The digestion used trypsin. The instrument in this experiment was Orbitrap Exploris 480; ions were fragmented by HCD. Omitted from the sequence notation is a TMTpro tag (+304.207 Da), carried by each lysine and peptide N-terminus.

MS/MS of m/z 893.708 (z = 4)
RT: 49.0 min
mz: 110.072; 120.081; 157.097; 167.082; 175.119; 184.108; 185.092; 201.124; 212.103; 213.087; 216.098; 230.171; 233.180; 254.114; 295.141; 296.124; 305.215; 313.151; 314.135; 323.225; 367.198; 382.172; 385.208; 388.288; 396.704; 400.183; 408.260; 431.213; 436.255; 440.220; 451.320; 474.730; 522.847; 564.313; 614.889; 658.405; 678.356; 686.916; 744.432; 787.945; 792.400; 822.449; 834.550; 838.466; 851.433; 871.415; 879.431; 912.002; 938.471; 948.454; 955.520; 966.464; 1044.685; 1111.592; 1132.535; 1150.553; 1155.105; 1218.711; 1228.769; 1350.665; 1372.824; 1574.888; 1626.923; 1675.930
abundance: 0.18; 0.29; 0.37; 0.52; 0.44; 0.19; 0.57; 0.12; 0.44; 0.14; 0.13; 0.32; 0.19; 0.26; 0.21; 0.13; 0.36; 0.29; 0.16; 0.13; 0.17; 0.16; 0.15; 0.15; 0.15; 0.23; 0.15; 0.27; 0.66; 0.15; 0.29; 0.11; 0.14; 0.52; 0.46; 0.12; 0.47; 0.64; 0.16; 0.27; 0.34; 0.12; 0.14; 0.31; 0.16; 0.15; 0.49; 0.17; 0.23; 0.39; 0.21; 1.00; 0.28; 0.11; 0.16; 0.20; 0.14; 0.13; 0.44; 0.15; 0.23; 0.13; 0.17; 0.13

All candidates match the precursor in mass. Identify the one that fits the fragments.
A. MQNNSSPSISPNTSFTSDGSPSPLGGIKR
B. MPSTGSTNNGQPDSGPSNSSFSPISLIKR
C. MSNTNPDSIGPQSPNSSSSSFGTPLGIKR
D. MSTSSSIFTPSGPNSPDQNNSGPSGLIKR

A = MQNNSSPSISPNTSFTSDGSPSPLGGIKR. Count the b and y ions that match: 26 for A, 2 for B, 2 for C and 4 for D.

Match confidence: confident
Peaks accounted for: 120.08 (F immonium); 157.10 (internal-SP-CO); 167.08 (internal-SP-H2O); 175.12 (y1); 184.11 (internal-PN-CO); 185.09 (internal-SP); 201.12 (internal-SI); 212.10 (internal-PN); 216.10 (internal-NT); 295.14 (internal-PNT-H2O); 305.22 (tag ion); 313.15 (internal-PNT); 385.21 (internal-SPSI); 400.18 (internal-SPNT); 408.26 (a1); 436.26 (b1); 522.85 (y7++); 564.31 (b2); 614.89 (y9++); 658.41 (y10++); 678.36 (b3); 686.92 (y11++); 744.43 (y12++); 787.95 (y13++); 792.40 (b4); 834.55 (y5); 838.47 (y14++); 851.43 (a5); 879.43 (b5); 912.00 (y15++); 938.47 (a6); 948.45 (b6-H2O); 955.52 (y16++); 966.46 (b6); 1044.69 (y7); 1111.59 (y19++); 1132.54 (b8-H2O); 1150.55 (b8); 1155.11 (y20++); 1228.77 (y9); 1350.67 (b10); 1372.82 (y11); 1574.89 (y13); 1675.93 (y14)